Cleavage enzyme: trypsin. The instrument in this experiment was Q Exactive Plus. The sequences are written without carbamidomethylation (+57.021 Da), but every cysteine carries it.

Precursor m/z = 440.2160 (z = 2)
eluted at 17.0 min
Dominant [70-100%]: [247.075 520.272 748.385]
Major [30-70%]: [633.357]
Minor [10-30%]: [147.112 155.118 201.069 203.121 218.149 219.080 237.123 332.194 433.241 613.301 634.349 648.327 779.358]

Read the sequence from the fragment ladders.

A neutral mass of 878.417 Da follows from the precursor at m/z 440.2160 with charge 2+.

In the y series, reading runs from the C-terminus and begins at water plus a proton (19.018):
y1 147.112: +128.094 = K
y2 218.149: +71.037 = A
y3 332.194: +114.045 = N
y4 433.241: +101.047 = T
y5 520.272: +87.031 = S
y6 633.357: +113.085 = L/I
y7 748.385: +115.028 = D
Step from the last y ion to MH+: 131.04 = M

Peptide matched to the spectrum: MDISTNAK, computed mass 878.417 Da. The ladders do not distinguish L from I.

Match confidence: firm
Fragment matches:
ion	m/z
y1	147.112
y2	218.149
y3	332.194
y4	433.241
y5	520.272
y6	633.357
y7	748.385
b2	247.075
a2	219.080